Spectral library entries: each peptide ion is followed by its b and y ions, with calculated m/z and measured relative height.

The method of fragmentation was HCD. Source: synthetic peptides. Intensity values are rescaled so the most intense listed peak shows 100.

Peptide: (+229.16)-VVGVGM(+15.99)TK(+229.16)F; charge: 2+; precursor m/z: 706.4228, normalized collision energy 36
BEGIN PEAKS
    166.086 [1] "y1"
    329.239 [100] "b1"
    428.307 [52] "b2"
    485.328 [46] "b3"
    523.344 [67] "y2"
    584.397 [39] "b4"
    623.883 [8] "b8^2"
    624.392 [32] "y3"
    641.418 [22] "b5"
    788.454 [3] "b6"
    828.449 [10] "y5"
    889.501 [2] "b7"
    927.517 [2] "y6"
    984.539 [13] "y7"
    1083.607 [13] "y8"
END PEAKS

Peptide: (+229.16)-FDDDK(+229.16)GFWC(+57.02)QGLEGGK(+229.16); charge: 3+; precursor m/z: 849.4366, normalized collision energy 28
BEGIN PEAKS
    376.276 [22] "y1"
    377.239 [17] "b1"
    433.297 [17] "y2"
    490.319 [98] "y3"
    492.266 [41] "b2"
    539.282 [6] "y8^2"
    540.292 [14] "b5^2"
    568.803 [12] "b6^2"
    607.292 [67] "b3"
    619.361 [72] "y4"
    632.321 [6] "y9^2"
    642.337 [48] "b7^2"
    722.319 [75] "b4"
    732.445 [18] "y5"
    734.366 [4] "y11^2"
    735.377 [53] "b8^2"
    789.467 [66] "y6"
    815.392 [60] "b9^2"
    879.422 [74] "b10^2"
    907.932 [43] "b11^2"
    912.995 [100] "y12^2"
    917.525 [22] "y7"
    964.474 [49] "b12^2"
    970.509 [61] "y13^2"
    1028.022 [26] "y14^2"
    1028.996 [55] "b13^2"
    1077.556 [20] "y8"
    1085.536 [9] "y15^2"
    1086.017 [11] "b15^2"
    1263.635 [8] "y9"
    1283.667 [8] "b7"
END PEAKS

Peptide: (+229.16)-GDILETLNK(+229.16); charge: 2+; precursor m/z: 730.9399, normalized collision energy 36
BEGIN PEAKS
    287.192 [9] "b1"
    376.276 [32] "y1"
    402.219 [100] "b2"
    490.319 [36] "y2"
    515.303 [40] "b3"
    603.403 [23] "y3"
    628.387 [36] "b4"
    704.450 [44] "y4"
    757.429 [49] "b5"
    833.493 [34] "y5"
    858.477 [29] "b6"
    946.577 [29] "y6"
    971.561 [19] "b7"
    1059.661 [28] "y7"
    1085.604 [16] "b8"
    1174.688 [5] "y8"
END PEAKS

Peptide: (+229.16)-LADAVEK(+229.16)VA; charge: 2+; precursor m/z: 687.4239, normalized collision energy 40
BEGIN PEAKS
    343.254 [53] "b1"
    414.291 [23] "b2"
    529.318 [100] "b3"
    546.381 [29] "y3"
    593.366 [27] "b7^2"
    600.355 [50] "b4"
    642.900 [10] "b8^2"
    675.424 [23] "y4"
    699.424 [31] "b5"
    774.492 [10] "y5"
    828.466 [31] "b6"
    845.529 [38] "y6"
    960.556 [10] "y7"
    1031.593 [24] "y8"
END PEAKS

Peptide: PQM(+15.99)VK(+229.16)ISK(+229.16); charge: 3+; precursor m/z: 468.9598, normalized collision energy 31
BEGIN PEAKS
    226.119 [53] "b2"
    288.700 [1] "y3^2"
    373.154 [19] "b3"
    376.276 [23] "y1"
    415.244 [30] "b5^2"
    463.308 [63] "y2"
    467.328 [71] "y4^2"
    471.786 [10] "b6^2"
    472.222 [4] "b4"
    515.302 [2] "b7^2"
    516.863 [60] "y5^2"
    576.392 [39] "y3"
    590.380 [100] "y6^2"
    654.410 [38] "y7^2"
END PEAKS

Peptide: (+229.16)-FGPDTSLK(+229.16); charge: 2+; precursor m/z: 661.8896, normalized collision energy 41
BEGIN PEAKS
    376.276 [89] "y1"
    377.239 [76] "b1"
    434.260 [42] "b2"
    489.360 [35] "y2"
    576.392 [38] "y3"
    646.340 [100] "b4"
    677.440 [79] "y4"
    747.387 [16] "b5"
    792.466 [11] "y5"
    834.419 [24] "b6"
    889.519 [27] "y6"
    946.541 [49] "y7"
END PEAKS

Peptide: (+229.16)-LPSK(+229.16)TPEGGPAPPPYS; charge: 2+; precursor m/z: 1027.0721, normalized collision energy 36
BEGIN PEAKS
    269.113 [7] "y2"
    366.166 [25] "y3"
    463.219 [100] "y4"
    560.271 [84] "y5"
    634.884 [6] "b8^2"
    663.395 [45] "b9^2"
    711.922 [15] "b10^2"
    747.440 [88] "b11^2"
    795.966 [12] "b12^2"
    844.493 [2] "b13^2"
    884.597 [12] "b4"
    985.645 [19] "b5"
    1211.740 [3] "b7"
    1268.761 [3] "b8"
    1325.783 [8] "b9"
    1422.836 [2] "b10"
    1493.873 [13] "b11"
END PEAKS

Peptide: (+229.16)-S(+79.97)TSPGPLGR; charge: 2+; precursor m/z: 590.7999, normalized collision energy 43
BEGIN PEAKS
    175.119 [100] "y1"
    232.140 [19] "y2"
    397.169 [15] "b1"
    442.277 [22] "y4"
    499.299 [19] "y5"
    585.248 [10] "b3"
    596.352 [89] "y6"
    683.383 [24] "y7"
    739.323 [36] "b5"
    784.431 [26] "y8"
END PEAKS

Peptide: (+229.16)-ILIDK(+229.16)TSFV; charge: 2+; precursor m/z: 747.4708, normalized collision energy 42
BEGIN PEAKS
    265.155 [4] "y2"
    343.254 [100] "b1"
    456.338 [72] "b2"
    521.357 [9] "b5^2"
    569.422 [26] "b3"
    571.881 [7] "b6^2"
    615.397 [12] "b7^2"
    684.449 [64] "b4"
    688.931 [3] "b8^2"
    810.492 [34] "y5"
    925.519 [15] "y6"
    1038.603 [12] "y7"
    1151.687 [19] "y8"
END PEAKS

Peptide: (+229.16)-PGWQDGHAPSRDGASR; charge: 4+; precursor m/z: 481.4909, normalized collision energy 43
BEGIN PEAKS
    175.119 [36] "y1"
    262.151 [5] "y2"
    327.223 [2] "b1"
    331.172 [2] "y6^2"
    333.188 [2] "y3"
    351.844 [6] "y10^3"
    370.851 [2] "y11^3"
    374.688 [5] "y7^2"
    384.244 [100] "b2"
    390.210 [51] "y4"
    423.215 [70] "y8^2"
    458.733 [75] "y9^2"
    504.248 [1] "b7^2"
    505.237 [15] "y5"
    527.263 [17] "y10^2"
    555.774 [38] "y11^2"
    570.324 [30] "b3"
    613.287 [12] "y12^2"
    677.316 [2] "y13^2"
    698.382 [6] "b4"
    767.373 [2] "b12^2"
    798.867 [2] "y15^2"
    813.409 [16] "b5"
    845.422 [2] "y8"
    870.431 [14] "b6"
END PEAKS

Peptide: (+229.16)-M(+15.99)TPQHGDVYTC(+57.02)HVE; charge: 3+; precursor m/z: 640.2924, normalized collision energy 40
BEGIN PEAKS
    148.060 [10] "y1"
    247.129 [14] "y2"
    377.206 [10] "b1"
    384.188 [24] "y3"
    420.715 [14] "b5^2"
    449.226 [10] "b6^2"
    478.253 [38] "b2"
    506.740 [100] "b7^2"
    544.218 [7] "y4"
    556.274 [70] "b8^2"
    575.306 [2] "b3"
    608.756 [3] "y10^2"
    637.805 [23] "b9^2"
    645.266 [6] "y5"
    688.329 [8] "b10^2"
    703.365 [44] "b4"
    721.312 [2] "y12^2"
    768.345 [3] "b11^2"
    808.329 [5] "y6"
    840.424 [3] "b5"
    907.398 [2] "y7"
    1012.472 [2] "b7"
    1079.446 [5] "y9"
    1111.540 [2] "b8"
    1216.505 [2] "y10"
END PEAKS

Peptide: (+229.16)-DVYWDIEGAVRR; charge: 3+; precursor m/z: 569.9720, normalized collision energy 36
BEGIN PEAKS
    175.119 [24] "y1"
    279.677 [25] "y5^2"
    331.220 [1] "y2"
    344.198 [7] "y6^2"
    345.197 [14] "b1"
    400.741 [61] "y7^2"
    430.288 [2] "y3"
    444.266 [24] "b2"
    458.254 [4] "y8^2"
    501.326 [2] "y4"
    551.294 [3] "y9^2"
    558.347 [18] "y5"
    607.329 [48] "b3"
    632.825 [5] "y10^2"
    682.359 [14] "y11^2"
    687.390 [16] "y6"
    767.399 [9] "b11^2"
    793.408 [10] "b4"
    800.474 [6] "y7"
    908.435 [100] "b5"
    915.501 [6] "y8"
    1021.519 [6] "b6"
    1101.580 [2] "y9"
    1150.562 [4] "b7"
    1207.583 [2] "b8"
    1264.643 [1] "y10"
    1278.620 [1] "b9"
    1377.689 [1] "b10"
END PEAKS

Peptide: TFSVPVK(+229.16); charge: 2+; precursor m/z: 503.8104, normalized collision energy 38
BEGIN PEAKS
    249.123 [26] "b2"
    336.155 [14] "b3"
    376.276 [39] "y1"
    475.344 [11] "y2"
    572.397 [100] "y3"
    671.465 [3] "y4"
    758.497 [8] "y5"
END PEAKS

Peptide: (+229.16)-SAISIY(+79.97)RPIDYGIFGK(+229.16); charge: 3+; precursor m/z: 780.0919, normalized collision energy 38
BEGIN PEAKS
    317.202 [27] "b1"
    376.276 [19] "y1"
    388.239 [36] "b2"
    433.297 [40] "y2"
    501.323 [36] "b3"
    550.789 [31] "b7^2"
    580.366 [57] "y3"
    588.355 [19] "b4"
    655.857 [12] "b9^2"
    693.450 [11] "y4"
    697.903 [4] "y10^2"
    701.440 [19] "b5"
    713.371 [100] "b10^2"
    750.471 [27] "y5"
    794.902 [6] "b11^2"
    819.418 [4] "y11^2"
    823.413 [11] "b12^2"
    875.960 [3] "y12^2"
    879.955 [11] "b13^2"
    913.534 [70] "y6"
    919.476 [20] "y13^2"
    944.469 [6] "b6"
    953.489 [4] "b14^2"
    976.018 [8] "y14^2"
    982.000 [5] "b15^2"
    1011.537 [11] "y15^2"
    1028.561 [19] "y7"
    1238.698 [18] "y9"
    1425.734 [5] "b10"
END PEAKS